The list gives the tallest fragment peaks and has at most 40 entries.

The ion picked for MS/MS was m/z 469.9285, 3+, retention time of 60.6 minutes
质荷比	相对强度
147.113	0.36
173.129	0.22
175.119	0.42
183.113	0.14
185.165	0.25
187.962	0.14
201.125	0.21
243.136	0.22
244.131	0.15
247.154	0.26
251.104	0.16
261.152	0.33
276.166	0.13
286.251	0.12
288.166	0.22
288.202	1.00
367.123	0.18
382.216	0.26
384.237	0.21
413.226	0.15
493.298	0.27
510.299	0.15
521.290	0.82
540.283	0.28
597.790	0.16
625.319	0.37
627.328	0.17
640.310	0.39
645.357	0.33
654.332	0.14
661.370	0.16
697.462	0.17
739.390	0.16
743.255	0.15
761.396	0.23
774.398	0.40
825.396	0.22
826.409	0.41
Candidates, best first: {"RLNHLEEIDLR": 0.99}
Mods: none | Molecular formula: C60H102N20O19 | Error: +0.5 ppm | Explained intensity: 40% | Bonds covered: 6 of 10 | From protein: Toll-like receptor 7 (Tlr7, P58681) | Position in protein: 87-97 | Neutral mass: 1406.764 Da
Annotation:
y1: 175.119
b4^2: 261.152
y2: 288.202
b6^2: 382.216
b3: 384.237
a4: 493.298
b4: 521.290
y5: 645.357
y6: 774.398

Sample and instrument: The sample was obtained from Mus musculus. The enzyme used for digestion was trypsin. The peptide ions were fragmented by HCD; the mass spectrometer was Orbitrap Exploris 480.